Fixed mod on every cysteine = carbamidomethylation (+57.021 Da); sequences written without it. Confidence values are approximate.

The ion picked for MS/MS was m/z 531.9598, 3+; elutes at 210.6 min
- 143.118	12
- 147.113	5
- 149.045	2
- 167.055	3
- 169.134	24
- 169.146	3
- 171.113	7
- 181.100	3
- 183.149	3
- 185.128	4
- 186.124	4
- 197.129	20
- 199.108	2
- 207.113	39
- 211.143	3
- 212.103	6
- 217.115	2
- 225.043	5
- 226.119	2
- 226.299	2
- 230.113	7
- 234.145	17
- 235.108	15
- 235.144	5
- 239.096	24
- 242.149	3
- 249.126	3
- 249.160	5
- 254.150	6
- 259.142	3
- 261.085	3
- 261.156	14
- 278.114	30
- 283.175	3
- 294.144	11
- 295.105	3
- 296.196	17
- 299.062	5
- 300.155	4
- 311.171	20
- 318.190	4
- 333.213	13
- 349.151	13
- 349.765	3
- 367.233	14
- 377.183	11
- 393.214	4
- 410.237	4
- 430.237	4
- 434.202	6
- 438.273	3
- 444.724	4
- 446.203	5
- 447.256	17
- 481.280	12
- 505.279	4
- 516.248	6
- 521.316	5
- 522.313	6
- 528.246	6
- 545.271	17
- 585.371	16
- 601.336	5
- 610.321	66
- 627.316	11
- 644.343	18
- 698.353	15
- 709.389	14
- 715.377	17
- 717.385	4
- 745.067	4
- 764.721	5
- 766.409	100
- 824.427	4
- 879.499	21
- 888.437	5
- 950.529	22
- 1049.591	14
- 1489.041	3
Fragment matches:
ion	m/z
y_1 +K	147.113
y_2 +S	234.145
y_3 +V	333.213
y_4 +N	447.256
y_5 +Y	610.321
y_6 +V	709.389
y_7 +G	766.409
y_8 +L	879.499
y_9 +A	950.529
y_10 +V	1049.591
b_2 +AY	235.108
b_3 +N	349.151
b_4 +P	446.203
b_5 +V	545.271
b_6 +V	644.343
b_7 +A	715.377
b_5-NH3	528.246
b_6-NH3	627.316
b_7-NH3	698.353
a_2	207.113
internal-VA-CO	143.118
internal-PV-CO	169.134
internal-VA	171.113
internal-AL	185.128
internal-PV	197.129
internal-NP	212.103
internal-ALG	242.149
internal-YN	278.114
internal-PVV	296.196
internal-NPV	311.171
internal-PVVA	367.233
internal-VYN	377.183
internal-NPVV	410.237
internal-GVYN	434.202
Candidate peptides:
1. AYNPVVALGVYNVSK (prob. 0.99)
Chemical formula: C74H116N18O21; Calculated monoisotopic mass: 1592.8562 Da; Precursor error: +0.8 ppm; Share of listed intensity explained: 73%; Protein: Dehydrogenase/reductase SDR family member 2, mitochondrial (DHRS2, Q13268); Residues: 175-189; Measured neutral mass: 1592.858 Da; Residues whose order the peaks leave open: A1-Y2

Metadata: The sample under study is from Homo sapiens. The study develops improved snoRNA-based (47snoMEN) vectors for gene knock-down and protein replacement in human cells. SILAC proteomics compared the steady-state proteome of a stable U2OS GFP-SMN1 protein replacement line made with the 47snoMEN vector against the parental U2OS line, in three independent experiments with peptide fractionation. The sample: strain: U2OS; material: whole cell lysate; method: SILAC (light vs heavy arginine), Q Exactive Top10 DDA. The spectra were recorded with HCD fragmentation.